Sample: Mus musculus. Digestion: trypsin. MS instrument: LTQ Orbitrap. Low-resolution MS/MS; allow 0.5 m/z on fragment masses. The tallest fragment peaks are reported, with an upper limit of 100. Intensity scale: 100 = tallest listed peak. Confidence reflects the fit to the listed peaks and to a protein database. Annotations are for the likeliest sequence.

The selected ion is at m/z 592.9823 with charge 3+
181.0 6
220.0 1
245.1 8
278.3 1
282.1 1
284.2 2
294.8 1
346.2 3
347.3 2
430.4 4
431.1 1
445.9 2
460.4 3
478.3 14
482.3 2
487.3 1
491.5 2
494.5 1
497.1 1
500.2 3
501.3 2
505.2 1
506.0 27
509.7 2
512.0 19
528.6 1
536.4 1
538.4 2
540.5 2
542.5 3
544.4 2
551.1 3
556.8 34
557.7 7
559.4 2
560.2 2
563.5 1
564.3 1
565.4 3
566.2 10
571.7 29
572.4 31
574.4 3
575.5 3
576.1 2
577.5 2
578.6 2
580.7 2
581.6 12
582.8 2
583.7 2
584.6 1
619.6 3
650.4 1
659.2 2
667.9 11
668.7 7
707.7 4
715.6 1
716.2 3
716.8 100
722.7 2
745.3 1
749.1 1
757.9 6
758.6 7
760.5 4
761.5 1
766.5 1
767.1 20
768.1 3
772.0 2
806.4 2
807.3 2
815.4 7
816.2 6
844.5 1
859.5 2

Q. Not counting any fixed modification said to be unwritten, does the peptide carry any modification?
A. Yes, this peptide has oxidation on M1.

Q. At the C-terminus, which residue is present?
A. Arginine (R)

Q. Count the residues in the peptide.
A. Residues: 16.

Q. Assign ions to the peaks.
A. 760.5 = y7; 859.5 = y8 +V; 430.4 = y8++; 576.1 = y10++ +YK; 619.6 = y11++ +S; 667.9 = y12++ +P; 716.8 = y13++ +P; 478.3 = y13+++; 767.1 = y14++ +T; 512.0 = y14+++; 245.1 = b2 +M(ox)P; 346.2 = b3 +T; 761.5 = y7 M+1

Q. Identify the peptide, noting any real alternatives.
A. M(ox)PTPPSYKVGDKIATR, 99%

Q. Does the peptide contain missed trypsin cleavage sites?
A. 2 (after K8 and K12).

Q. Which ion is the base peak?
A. m/z 716.8: y13++, the last 13 residues (PPSYKVGDKIATR), charge 2+.

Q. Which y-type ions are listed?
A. y7, y8, y10, y11, y12, y13 and y14.

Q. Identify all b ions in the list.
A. b2 and b3.